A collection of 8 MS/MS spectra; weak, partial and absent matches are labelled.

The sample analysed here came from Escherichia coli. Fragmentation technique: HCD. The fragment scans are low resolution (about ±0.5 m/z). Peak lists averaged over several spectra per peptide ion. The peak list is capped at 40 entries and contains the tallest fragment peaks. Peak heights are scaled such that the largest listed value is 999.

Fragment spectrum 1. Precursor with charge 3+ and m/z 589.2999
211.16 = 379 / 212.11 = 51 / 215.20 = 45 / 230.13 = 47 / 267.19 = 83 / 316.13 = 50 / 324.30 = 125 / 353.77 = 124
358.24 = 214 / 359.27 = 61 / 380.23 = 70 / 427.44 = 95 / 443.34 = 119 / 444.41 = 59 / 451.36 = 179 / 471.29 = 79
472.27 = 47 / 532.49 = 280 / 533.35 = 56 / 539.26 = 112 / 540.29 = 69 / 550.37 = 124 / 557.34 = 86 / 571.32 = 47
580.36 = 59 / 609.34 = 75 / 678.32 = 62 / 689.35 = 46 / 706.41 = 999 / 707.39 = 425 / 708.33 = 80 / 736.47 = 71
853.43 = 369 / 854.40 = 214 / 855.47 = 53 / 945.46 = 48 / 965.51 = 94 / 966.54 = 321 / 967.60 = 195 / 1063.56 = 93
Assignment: QLAEDPFN[Deamidated]NWVAL[Label:13C(6)]NK (confidence 0.45) or QLAEDPFNN[Deamidated]WVAL[Label:13C(6)]NK (confidence 0.45)
Too few site-determining ions to place the modification firmly.
Source protein: Small ribosomal subunit protein bS1 (rpsA, P0AG67); Species: Escherichia coli
Explained peaks for the first candidate:
y3 380.23
y4 451.36
b5-H2O 539.26
y5 550.37
y6 736.47
y8 965.51

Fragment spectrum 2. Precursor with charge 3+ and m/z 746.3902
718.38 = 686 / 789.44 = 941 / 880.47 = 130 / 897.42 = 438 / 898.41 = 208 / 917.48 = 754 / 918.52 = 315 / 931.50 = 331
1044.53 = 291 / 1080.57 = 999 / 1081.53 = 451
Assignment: QLLETSPQFIYQAQSGLTGR (confidence 0.90)
Bonds covered: 6 of 19; Source protein: Membrane protein insertase YidC (yidC, P25714); Species: Escherichia coli
Explained peaks:
y7 718.38
y8 789.44
b8-NH3 880.47
b8 897.42
b8 13C 898.41
y9 917.48
y9 13C 918.52
b9 1044.53
y10 1080.57
y10 13C 1081.53

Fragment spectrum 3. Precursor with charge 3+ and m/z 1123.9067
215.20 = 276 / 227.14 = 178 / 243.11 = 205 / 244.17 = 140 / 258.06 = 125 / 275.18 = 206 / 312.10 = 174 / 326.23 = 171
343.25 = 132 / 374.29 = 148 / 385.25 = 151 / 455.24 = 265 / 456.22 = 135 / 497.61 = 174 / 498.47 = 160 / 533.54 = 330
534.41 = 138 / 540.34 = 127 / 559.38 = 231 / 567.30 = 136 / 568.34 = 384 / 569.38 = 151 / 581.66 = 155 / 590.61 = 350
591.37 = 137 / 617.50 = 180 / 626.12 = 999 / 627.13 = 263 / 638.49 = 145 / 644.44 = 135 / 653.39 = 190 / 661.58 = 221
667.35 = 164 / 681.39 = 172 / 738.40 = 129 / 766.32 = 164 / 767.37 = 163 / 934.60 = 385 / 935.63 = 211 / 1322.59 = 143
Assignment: HHQTYVNNAN[Deamidated]AALESLPEFANLPVEEL[Label:13C(6)]ITK (confidence 0.35) or HHQTYVNN[Deamidated]ANAALESLPEFANLPVEEL[Label:13C(6)]ITK (confidence 0.30) or HHQTYVN[Deamidated]NANAALESLPEFANLPVEEL[Label:13C(6)]ITK (confidence 0.25) or another sequence or form (confidence 0.10)
Too few site-determining ions to place the modification firmly.
Source protein: Superoxide dismutase [Mn] (sodA, P00448); Species: Escherichia coli
Explained peaks for the first candidate:
b2 275.18
y3-H2O 343.25
b3-H2O 385.25
b9++ 533.54
b10++ 590.61
b11++ 626.12
b5 667.35
y6 738.40
b6 766.32
y8 934.60
y8 13C 935.63
b12 1322.59

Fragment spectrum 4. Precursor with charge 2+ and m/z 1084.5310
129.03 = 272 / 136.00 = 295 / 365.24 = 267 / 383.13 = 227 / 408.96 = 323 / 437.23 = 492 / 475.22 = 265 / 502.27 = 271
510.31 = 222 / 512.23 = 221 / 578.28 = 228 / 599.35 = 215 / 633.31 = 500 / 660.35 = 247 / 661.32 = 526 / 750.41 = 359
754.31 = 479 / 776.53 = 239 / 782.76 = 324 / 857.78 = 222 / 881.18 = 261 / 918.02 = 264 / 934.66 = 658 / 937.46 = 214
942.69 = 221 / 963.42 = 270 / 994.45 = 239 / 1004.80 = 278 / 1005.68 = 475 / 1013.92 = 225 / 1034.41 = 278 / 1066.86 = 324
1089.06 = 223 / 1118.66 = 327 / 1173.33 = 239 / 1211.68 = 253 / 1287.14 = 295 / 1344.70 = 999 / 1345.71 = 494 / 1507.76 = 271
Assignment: Q[Gln->pyro-Glu]ITGN[Deamidated]YYPELAALNVENFK (confidence 0.90)
Bonds covered: 7 of 18; Source protein: Outer membrane protein TolC (tolC, P02930); Species: Escherichia coli
Explained peaks:
Imm-Y 136.00
b4-H2O 365.24
b4 383.13
a6 633.31
b6 661.32
y6 750.41
y13++ 754.31
y8 934.66
y9 1005.68
y10 1118.66
y12 1344.70
y12 13C 1345.71
y13 1507.76

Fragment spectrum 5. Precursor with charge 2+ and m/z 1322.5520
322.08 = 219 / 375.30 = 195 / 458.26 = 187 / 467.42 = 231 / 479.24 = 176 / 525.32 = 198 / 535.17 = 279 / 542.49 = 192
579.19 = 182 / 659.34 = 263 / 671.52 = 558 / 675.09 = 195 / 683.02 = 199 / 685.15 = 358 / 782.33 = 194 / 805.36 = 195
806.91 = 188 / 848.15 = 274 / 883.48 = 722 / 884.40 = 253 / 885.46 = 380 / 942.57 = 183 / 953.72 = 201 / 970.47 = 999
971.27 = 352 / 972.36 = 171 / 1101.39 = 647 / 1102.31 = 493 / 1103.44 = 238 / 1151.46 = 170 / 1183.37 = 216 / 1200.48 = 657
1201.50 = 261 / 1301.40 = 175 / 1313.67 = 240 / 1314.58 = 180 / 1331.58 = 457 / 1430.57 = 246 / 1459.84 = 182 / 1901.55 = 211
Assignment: AYEN[Deamidated]SFSGNQDVMVMSPDSDFFR (confidence 0.70) or AYENSFSGN[Deamidated]QDVMVMSPDSDFFR (confidence 0.20)
Too few site-determining ions to place the modification firmly.
Source protein: Modulator of FtsH protease HflC (hflC, P0ABC3); Species: Escherichia coli
Explained peaks for the first candidate:
y2 322.08
b4 479.24
y5 671.52
a6 685.15
b7-H2O 782.33
y7 883.48
y7 13C 884.40
y15-H2O++ 885.46
y8 970.47
y9 1101.39
y9 13C 1102.31
y10-NH3 1183.37
y10 1200.48
y10 13C 1201.50
y11 1331.58
y12 1430.57

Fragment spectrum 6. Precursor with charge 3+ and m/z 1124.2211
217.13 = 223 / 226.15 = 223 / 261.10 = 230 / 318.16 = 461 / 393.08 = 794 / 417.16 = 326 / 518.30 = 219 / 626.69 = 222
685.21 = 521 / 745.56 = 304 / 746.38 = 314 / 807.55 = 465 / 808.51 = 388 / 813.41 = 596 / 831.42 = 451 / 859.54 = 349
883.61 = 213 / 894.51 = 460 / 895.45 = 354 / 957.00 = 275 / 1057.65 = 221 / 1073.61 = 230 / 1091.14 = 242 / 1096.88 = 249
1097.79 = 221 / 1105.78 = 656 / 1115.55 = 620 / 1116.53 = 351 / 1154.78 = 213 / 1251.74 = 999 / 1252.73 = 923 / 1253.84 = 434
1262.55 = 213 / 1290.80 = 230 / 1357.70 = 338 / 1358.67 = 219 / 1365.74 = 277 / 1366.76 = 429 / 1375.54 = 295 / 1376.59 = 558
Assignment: GTGTESGIQPQYGVPYGVTLNPFLSPFGLPC[Methylthio]K (confidence 0.90)
Bonds covered: 8 of 31; Source protein: Quinoprotein glucose dehydrogenase (gcd, P15877); Species: Escherichia coli
Explained peaks:
y3 393.08
y11++ 626.69
y7 807.55
b9-H2O 813.41
b9 831.42
y8 894.51
y10 1154.78
y11 1251.74
y11 13C 1252.73
b14-H2O 1357.70
b14-H2O 13C 1358.67
y12 1365.74
b14 1375.54

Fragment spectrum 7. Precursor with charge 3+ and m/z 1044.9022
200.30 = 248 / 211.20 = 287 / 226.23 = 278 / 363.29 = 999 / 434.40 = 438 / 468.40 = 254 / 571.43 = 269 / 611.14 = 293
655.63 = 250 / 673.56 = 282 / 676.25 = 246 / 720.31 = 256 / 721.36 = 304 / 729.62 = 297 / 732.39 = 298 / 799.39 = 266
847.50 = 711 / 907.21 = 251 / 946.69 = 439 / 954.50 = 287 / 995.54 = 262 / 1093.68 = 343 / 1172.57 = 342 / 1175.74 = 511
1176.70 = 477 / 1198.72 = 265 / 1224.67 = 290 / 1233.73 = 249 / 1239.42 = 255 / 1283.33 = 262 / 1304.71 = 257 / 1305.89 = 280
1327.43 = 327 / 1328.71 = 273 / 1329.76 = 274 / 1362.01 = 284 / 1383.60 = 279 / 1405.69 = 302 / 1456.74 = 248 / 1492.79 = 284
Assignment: AKL[Label:13C(6)]DANLKDFEAQL[Label:13C(6)]ASTETQVGNELAPL[Label:13C(6)]K (confidence 0.90)
Bonds covered: 12 of 28; Source protein: High-affinity zinc uptake system protein ZnuA (znuA, P39172); Species: Escherichia coli
Explained peaks:
b2 200.30
y3 363.29
y4 434.40
y6 676.25
b7 732.39
y8 847.50
y9 946.69
b22++ 1172.57
y11 1175.74
y11 13C 1176.70
b11-H2O 1233.73
y12 1304.71
y24-H2O++ or b12-NH3 1305.89
y13 1405.69
y14 1492.79

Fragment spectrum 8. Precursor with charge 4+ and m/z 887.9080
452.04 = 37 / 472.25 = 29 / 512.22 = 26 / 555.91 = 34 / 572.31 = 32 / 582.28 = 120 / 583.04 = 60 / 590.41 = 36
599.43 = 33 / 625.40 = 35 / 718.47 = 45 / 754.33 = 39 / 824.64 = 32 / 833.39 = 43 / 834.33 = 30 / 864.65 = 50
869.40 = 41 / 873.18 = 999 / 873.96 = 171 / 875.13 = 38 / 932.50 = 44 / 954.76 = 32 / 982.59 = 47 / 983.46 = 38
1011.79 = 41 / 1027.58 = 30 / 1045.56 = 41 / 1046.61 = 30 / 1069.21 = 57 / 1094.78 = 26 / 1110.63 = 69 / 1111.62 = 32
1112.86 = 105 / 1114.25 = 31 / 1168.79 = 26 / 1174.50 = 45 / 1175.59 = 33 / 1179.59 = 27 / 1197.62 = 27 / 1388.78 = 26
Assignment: LFNHLENNQSQSNGGYPPYN[Deamidated]VELVDENHYR (confidence 0.60) or LFNHLENNQSQSN[Deamidated]GGYPPYNVELVDENHYR (confidence 0.20) or LFNHLENNQSQSNGGYPPYNVELVDEN[Deamidated]HYR (confidence 0.10)
Too few site-determining ions to place the modification firmly.
Source protein: Small heat shock protein IbpA (ibpA, P0C054); Species: Escherichia coli
Explained peaks for the first candidate:
b4 512.22
b9++ 555.91
y4-NH3 572.31
b10++ 599.43
b5 625.40
y5 718.47
b6 754.33
y6 833.39
y14++ or b23+++ 873.18
y7 932.50
b8 982.59
y8-H2O 1027.58
y8 1045.56
y8 13C 1046.61
y18++ 1069.21
b9 1110.63
b9 13C 1111.62
y19++ 1112.86
y9 1174.50
y9 13C 1175.59
b10 1197.62
y11 1388.78